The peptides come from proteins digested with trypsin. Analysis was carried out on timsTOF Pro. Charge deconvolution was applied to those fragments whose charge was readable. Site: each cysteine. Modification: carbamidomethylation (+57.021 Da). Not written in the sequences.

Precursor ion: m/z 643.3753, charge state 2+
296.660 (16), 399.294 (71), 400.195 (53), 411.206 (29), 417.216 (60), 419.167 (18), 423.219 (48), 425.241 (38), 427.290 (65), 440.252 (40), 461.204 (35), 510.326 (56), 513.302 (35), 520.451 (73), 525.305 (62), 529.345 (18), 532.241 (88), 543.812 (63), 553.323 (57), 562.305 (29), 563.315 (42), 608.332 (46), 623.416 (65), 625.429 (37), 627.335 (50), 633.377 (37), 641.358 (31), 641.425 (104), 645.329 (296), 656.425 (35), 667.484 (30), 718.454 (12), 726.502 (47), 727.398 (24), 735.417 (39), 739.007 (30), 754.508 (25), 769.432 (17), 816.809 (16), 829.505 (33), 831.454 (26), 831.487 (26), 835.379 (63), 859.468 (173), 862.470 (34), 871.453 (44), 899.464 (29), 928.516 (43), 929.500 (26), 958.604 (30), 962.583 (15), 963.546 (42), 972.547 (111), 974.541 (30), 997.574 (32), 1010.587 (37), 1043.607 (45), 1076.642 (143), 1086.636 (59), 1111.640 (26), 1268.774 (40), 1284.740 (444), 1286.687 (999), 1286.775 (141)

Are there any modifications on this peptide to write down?
Yes, it carries hydroxyisobutyrylation on K5.

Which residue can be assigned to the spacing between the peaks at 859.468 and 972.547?
Gap of 113.079 observed, consistent with residue mass 113.084 for leucine or isoleucine (L/I).

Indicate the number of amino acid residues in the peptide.
The peptide is 10 residues long.

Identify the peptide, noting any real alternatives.
LSILK(hib)LDQNR
Confidence in the match: strong, 90%
Lower-ranked matches: n/a

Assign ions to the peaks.
y3 +QNR 417.216 | y4 +D 532.241 | y5 +L 645.329 | y6 +K(hib) 859.468 | y7 +L 972.547 | b4 427.290 | b5 +K(hib) 641.425 | b6 +L 754.508 | b8 +DQ 997.574 | b9 +N 1111.640 | y3-NH3 400.195 | b5-H2O 623.416 | a4 399.294

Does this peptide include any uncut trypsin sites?
It has none.

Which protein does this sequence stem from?
Leucine-rich repeat-containing protein 1 (Lrrc1, Q80VQ1), residues 268 to 277.

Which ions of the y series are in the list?
y3, y4, y5, y6 and y7.

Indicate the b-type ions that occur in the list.
b4, b5, b6, b8 and b9.